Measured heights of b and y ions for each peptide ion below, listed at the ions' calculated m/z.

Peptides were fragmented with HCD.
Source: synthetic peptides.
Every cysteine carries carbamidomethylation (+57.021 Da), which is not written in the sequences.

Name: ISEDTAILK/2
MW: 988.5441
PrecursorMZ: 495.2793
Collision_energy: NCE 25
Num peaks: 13
147.1128 3 y1
201.1234 26 b2
260.1969 5 y2
373.2809 2 y3
438.7373 3 y8(2+)
444.3181 2 y4
445.1929 1 b4
545.3657 6 y5
617.2777 3 b6
660.3926 14 y6
730.3618 2 b7
789.4352 53 y7
876.4673 100 y8

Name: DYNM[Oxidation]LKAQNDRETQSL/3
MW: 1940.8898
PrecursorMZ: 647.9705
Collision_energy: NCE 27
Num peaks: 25
132.1019 59 y1
219.1339 100 y2
279.0975 24 b2
347.1925 4 y3
393.1405 16 b3
426.6996 3 b7(2+)
540.1759 23 b4
581.2784 3 y10(2+)
645.3259 15 y11(2+)
653.2599 11 b5
683.3145 4 b11(2+)
701.8679 19 y12(2+)
733.3839 4 y6
747.8357 11 b12(2+)
775.3856 23 y13(2+)
781.3549 4 b6
798.3596 28 b13(2+)
832.4070 72 y14(2+)
848.4108 15 y7
852.3920 7 b7
862.3889 91 b14(2+)
905.9048 53 b15(2+)
962.4537 11 y8
1090.5123 3 y9
1161.5494 5 y10

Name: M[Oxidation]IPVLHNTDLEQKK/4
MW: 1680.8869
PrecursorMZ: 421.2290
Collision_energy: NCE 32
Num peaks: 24
147.1128 100 y1
202.1368 10 y3(2+)
261.1267 27 b2
275.2078 41 y2
323.2001 63 y5(2+)
354.1991 7 b6(2+)
371.5280 5 y9(3+)
403.2664 37 y3
409.2227 7 y10(3+)
431.2375 17 y7(2+)
457.2479 10 b4
474.5964 49 y12(3+)
488.2589 37 y8(2+)
512.2911 27 y13(3+)
532.3090 59 y4
556.7884 83 y9(2+)
570.3320 10 b5
613.3304 51 y10(2+)
645.3930 46 y5
662.8646 29 y11(2+)
711.3910 10 y12(2+)
760.4199 41 y6
861.4677 27 y7
975.5106 34 y8

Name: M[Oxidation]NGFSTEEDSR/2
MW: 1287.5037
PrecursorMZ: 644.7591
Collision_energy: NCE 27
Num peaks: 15
175.1190 3 y1
262.0856 52 b2
262.1510 29 y2
319.1071 26 b3
377.1779 13 y3
466.1755 17 b4
506.2205 20 y4
553.2075 5 b5
635.2631 27 y5
736.3108 44 y6
783.2978 1 b7
823.3428 100 y7
970.4113 33 y8
1027.4327 53 y9
1141.4756 11 y10

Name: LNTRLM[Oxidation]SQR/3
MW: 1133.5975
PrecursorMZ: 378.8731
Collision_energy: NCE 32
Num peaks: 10
175.1190 42 y1
228.1343 8 b2
269.1261 4 y4(2+)
303.1775 8 y2
390.2096 33 y3
403.7187 8 y6(2+)
454.2426 54 y7(2+)
511.2640 100 y8(2+)
537.2449 8 y4
650.3290 12 y5